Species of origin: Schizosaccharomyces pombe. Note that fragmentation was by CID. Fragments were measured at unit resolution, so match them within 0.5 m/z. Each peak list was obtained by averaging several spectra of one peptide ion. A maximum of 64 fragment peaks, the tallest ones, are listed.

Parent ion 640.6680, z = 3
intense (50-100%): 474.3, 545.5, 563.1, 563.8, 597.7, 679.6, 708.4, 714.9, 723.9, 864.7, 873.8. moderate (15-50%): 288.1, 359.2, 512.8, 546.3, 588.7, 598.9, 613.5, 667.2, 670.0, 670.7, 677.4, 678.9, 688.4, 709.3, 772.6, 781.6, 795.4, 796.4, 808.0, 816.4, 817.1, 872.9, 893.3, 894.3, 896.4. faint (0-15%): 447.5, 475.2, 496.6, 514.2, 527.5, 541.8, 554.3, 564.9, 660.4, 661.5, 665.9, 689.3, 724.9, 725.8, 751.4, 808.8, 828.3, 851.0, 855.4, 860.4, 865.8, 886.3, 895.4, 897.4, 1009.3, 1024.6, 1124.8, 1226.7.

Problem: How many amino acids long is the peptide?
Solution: 17 residues long.

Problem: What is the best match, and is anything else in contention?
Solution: HVLTILTDMTSYADALR (prob. 0.99)

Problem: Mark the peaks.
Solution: 288.1 [y(2)] | 359.2 [y(3)] | 474.3 [y(4)] | 545.5 [y(5)] | 708.4 [y(6)] | 795.4 [y(7)] | 896.4 [y(8)] | 514.2 [y(9)++] | 678.9 [y(12)++] | 677.4 [b(6)] | 447.5 [b(8)++] | 1024.6 [b(9)] | 512.8 [b(9)++] | 563.8 [b(10)++] | 688.4 [b(12)++] | 723.9 [b(13)++] | 781.6 [b(14)++] | 817.1 [b(15)++] | 873.8 [b(16)++] | 670.0 [y(12)-H2O++] | 554.3 [b(10)-H2O++] | 714.9 [b(13)-H2O++] | 772.6 [b(14)-H2O++] | 808.0 [b(15)-H2O++] | 475.2 [y(4) iso1] | 709.3 [y(6) iso1] | 796.4 [y(7) iso1] | 897.4 [y(8) iso1]

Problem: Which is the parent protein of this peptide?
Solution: V-type proton ATPase subunit B (vma2, P31411), residues 270 to 286.

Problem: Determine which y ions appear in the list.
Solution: y2, y3, y4, y5, y6, y7, y8, y9 and y12.